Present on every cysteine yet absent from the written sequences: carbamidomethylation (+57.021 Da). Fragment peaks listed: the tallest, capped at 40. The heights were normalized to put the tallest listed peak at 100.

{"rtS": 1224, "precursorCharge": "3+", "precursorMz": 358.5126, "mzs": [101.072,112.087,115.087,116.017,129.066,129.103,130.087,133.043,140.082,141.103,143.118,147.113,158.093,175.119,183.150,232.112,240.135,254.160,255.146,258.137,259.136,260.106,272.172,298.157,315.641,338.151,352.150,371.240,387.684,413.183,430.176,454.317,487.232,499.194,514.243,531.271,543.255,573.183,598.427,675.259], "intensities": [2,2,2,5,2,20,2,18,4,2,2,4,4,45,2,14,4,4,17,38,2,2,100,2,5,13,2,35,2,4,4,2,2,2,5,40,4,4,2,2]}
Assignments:
mz,ion
272.17,y_2
175.12,y_1
531.27,y_4
371.24,y_3
133.04,immonium C(cam)
255.15,y_2-NH3
232.11,CV-CO internal
514.24,y_4-NH3
543.26,b_5
254.16,y_2-H2O
430.18,b_4
158.09,y_1-NH3
112.09,immonium R-NH3
260.11,CV internal
352.15,b_6++
Top hit: M[Oxidation]KD[Dehydrated]GLCVPR 0.85
Mods: oxidation on M1 and dehydration on D3
Elemental formula: C44H76N14O13S2
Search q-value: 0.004
Source protein: Apolipoprotein M (APOM, O95445)
Position in protein: 90-98
Precursor neutral mass: 1072.516 Da

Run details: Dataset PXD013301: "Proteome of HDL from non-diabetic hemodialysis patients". Sample species: Homo sapiens. Sample details: material: HDL from plasma; clinical group: healthy control (potential kidney donor). The sample was digested using trypsin. Instrument = Q Exactive.